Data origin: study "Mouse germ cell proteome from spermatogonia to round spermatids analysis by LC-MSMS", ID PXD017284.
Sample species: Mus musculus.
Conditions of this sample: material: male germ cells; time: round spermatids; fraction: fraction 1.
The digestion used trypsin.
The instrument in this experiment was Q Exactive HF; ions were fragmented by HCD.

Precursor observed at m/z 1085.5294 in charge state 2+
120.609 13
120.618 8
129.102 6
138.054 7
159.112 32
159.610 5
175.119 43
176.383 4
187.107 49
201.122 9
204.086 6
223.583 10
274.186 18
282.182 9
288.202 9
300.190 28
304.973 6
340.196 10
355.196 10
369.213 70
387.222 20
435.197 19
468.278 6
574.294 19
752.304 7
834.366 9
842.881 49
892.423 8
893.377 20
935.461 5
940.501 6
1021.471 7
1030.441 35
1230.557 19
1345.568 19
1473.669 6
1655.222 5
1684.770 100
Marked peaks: 175.119 [y1 +R] | 435.197 [y3 +ME] | 893.377 [y7] | 1030.441 [y8 +H] | 1230.557 [y10 +TV] | 1345.568 [y11 +D] | 1473.669 [y12 +K] | 1684.770 [y14 +PN] | 842.881 [y14²⁺] | 892.423 [y15²⁺ +V] | 187.107 [b2 +SV] | 300.190 [b3 +L] | 387.222 [b4 +S] | 940.501 [b9] | 834.366 [y14-NH3²⁺] | 282.182 [b3-H2O] | 369.213 [b4-H2O] | 468.278 [b5-H2O] | 159.112 [a2] | 201.122 [int LS] | 340.196 [int PNK]
Candidates:
* SVLSVPNKDTVHTQNDMER (prob. 0.99)
Formula: C89H148N28O33S
Intensity explained: 80%
Organism: Mus musculus